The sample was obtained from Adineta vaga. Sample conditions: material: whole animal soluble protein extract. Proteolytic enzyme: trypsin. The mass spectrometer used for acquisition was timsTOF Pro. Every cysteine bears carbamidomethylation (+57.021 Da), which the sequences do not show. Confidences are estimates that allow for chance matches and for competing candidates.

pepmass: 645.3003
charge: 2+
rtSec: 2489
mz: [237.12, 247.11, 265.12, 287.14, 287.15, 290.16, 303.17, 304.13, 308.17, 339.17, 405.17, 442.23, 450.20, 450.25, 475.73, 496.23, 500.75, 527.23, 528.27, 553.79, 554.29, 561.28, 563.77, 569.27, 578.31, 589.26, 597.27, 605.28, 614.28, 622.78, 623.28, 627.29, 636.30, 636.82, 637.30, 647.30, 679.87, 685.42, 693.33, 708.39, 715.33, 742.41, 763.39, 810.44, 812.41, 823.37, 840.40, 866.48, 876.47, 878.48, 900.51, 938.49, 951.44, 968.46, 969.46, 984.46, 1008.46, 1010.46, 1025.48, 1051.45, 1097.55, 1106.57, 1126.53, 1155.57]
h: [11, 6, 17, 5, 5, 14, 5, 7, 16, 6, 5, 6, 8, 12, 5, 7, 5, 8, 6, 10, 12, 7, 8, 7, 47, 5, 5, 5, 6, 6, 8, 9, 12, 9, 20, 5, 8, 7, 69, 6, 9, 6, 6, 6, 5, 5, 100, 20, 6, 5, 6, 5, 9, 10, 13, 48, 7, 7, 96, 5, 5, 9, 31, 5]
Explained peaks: 303.17: y2, 450.25: y3, 578.31: y4, 693.33: y5, 840.40: y6, 968.46: y7, 1025.48: y8, 1126.53: y9, 563.77: y9 2+, 265.12: b2, 450.20: b4, 597.27: b5, 561.28: y4-NH3, 823.37: y6-NH3, 951.44: y7-NH3, 475.73: y7-H2O 2+, 1008.46: y8-NH3, 247.11: b2-H2O, 304.13: b3-H2O, 237.12: a2, 569.27: a5, 636.30: precursor-H2O 2+, 287.14: int(TGQ)
Suggested sequence: YTGQFDQFQR (near certain, 99%)
Modifications: none | Elemental formula: C58H80N16O18 | Theoretical neutral mass: 1288.5836 Da | Precursor error: +1.9 ppm | Explained intensity: 58% | Backbone bonds with an ion: 8 of 9 | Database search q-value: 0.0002 | Observed mass: 1288.586 Da | Specificity: one end was not made by the enzyme | Residues the ladder does not order: Q9-R10